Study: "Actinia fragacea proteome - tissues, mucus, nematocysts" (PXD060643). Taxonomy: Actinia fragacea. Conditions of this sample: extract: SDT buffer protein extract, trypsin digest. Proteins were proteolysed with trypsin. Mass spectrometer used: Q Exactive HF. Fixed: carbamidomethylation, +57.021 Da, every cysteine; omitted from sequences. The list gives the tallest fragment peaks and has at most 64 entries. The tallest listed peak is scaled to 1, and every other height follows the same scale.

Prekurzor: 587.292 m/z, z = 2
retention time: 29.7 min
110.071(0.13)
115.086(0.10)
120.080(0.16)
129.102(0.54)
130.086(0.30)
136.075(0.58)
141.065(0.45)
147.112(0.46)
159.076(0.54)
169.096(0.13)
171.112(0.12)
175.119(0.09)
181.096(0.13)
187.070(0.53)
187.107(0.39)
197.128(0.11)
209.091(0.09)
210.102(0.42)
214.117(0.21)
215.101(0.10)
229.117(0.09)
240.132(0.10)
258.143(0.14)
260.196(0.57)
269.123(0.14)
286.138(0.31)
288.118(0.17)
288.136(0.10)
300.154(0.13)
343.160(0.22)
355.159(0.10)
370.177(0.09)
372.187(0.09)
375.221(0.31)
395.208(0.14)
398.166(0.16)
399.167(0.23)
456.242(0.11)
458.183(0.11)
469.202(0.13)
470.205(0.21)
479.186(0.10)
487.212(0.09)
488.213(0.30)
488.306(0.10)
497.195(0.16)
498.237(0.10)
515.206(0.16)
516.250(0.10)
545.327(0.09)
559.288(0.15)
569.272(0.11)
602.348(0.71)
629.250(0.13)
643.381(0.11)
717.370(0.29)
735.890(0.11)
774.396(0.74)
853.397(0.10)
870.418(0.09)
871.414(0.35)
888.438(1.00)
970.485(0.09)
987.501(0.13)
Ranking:
- ADVNGDGGLDLK (99%)
Elemental formula: C48H80N14O20 | Backbone bonds with an ion: 10 of 11 | Observed mass: 1172.569 Da | Residues the ladder does not order: A1-D2
Fragment annotation:
- 129.102: y1-H2O
- 130.086: y1-NH3
- 147.112: y1
- 159.076: a2
- 171.112: int. GL
- 187.070: b2
- 187.107: int. DV-CO
- 214.117: int. VN
- 215.101: int. DV
- 229.117: int. LD
- 258.143: a3
- 260.196: y2
- 286.138: b3
- 343.160: int. DGGL
- 375.221: y3
- 488.306: y4
- 545.327: y5
- 602.348: y6
- 629.250: b7
- 717.370: y7
- 774.396: y8
- 871.414: y9-NH3
- 888.438: y9
- 970.485: y10-NH3
- 987.501: y10